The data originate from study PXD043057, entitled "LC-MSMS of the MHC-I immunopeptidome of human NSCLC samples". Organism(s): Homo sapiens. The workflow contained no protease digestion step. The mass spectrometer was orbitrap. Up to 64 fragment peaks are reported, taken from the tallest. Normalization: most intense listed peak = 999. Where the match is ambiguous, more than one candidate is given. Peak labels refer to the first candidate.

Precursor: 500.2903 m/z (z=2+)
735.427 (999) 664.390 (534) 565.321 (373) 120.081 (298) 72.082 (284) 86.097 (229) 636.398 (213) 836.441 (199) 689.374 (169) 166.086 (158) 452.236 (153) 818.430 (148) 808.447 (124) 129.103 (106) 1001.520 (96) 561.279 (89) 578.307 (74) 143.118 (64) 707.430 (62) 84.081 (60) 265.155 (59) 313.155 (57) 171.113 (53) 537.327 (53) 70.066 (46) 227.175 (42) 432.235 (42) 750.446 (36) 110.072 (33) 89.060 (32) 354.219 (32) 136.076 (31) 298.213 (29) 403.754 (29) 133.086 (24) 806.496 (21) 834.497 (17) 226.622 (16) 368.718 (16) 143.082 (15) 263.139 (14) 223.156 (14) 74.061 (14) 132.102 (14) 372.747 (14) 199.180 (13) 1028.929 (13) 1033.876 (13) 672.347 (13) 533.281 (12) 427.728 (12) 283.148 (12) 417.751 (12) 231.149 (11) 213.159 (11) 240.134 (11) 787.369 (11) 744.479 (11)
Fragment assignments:
m/z 166.09: y1 +F
m/z 265.16: y2 +V
m/z 452.24: b4
m/z 226.62: b4++
m/z 565.32: b5 +L
m/z 664.39: b6 +V
m/z 735.43: b7 +A
m/z 834.50: b8 +V
m/z 417.75: b8++
m/z 537.33: a5
m/z 636.40: a6
m/z 707.43: a7
m/z 806.50: a8
m/z 143.12: internal VA-CO
m/z 171.11: internal VA
m/z 213.16: internal LV
m/z 72.08: V immonium
m/z 86.10: L/I immonium
m/z 110.07: H immonium
m/z 120.08: F immonium
Top candidate: SRAHLVAVF (99%)
Elemental formula: C46H74N14O11
Matched intensity: 68%
Bonds covered: 5 of 8
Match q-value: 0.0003
Protein's organism: Homo sapiens
Measured neutral mass: 998.566 Da
Residues the ladder does not order: S1-H4